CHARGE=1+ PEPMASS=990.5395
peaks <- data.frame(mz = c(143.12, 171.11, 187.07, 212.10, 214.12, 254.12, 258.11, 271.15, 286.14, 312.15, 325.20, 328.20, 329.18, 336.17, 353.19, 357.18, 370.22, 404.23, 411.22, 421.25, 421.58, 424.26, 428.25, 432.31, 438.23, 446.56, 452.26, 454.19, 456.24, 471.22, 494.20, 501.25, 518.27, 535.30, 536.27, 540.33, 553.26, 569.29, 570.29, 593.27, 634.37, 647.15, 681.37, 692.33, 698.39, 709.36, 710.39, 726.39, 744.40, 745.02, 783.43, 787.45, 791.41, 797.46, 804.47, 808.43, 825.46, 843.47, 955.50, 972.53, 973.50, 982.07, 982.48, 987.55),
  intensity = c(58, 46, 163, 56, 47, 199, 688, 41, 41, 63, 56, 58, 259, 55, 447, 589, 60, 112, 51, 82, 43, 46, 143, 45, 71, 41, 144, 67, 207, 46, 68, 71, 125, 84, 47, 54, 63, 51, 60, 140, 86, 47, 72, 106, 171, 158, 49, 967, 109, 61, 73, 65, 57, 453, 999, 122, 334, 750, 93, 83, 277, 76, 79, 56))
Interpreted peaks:
int. AV-CO	143.12
int. AV	171.11
b2	187.07
int. VN	214.12
b3	258.11
int. NR	271.15
a4	329.18
b4	357.18
int. VNR	370.22
y3	421.25
a5	428.25
b5-H2O	438.23
b5	456.24
y4-NH3	518.27
y4	535.30
b6-NH3	553.26
b6	570.29
y5	634.37
a7	698.39
b7-NH3	709.36
b7	726.39
y7-NH3	787.45
a8	797.46
y7	804.47
b8-NH3	808.43
b8	825.46
precursor-H2O	972.53
precursor-NH3	973.50
Peptide: GEAVVNRVF (near certain)
Mods: none
Theoretical neutral mass: 989.5294 Da
Precursor error: +2.8 ppm
Matched intensity: 64%
Cleavages seen: 7 of 8
Source protein: Proteasome subunit beta type-9 (PSMB9, P28065)
Organism: Homo sapiens

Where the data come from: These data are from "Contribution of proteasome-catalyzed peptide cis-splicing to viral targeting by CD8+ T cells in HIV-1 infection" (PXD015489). Organism: Homo sapiens. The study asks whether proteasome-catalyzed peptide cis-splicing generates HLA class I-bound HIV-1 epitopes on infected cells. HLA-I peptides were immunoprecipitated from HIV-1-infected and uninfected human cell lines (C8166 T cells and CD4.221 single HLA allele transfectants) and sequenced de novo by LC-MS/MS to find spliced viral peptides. Conditions of this sample: strain: C8166; material: T cell line cells; treatment: HIV-1 IIIB infection; extract: HLA class I-bound peptides (W6/32 immunoprecipitation). No protease step here; the peptides were measured undigested. The mass spectrometer used for acquisition was Orbitrap Fusion Lumos.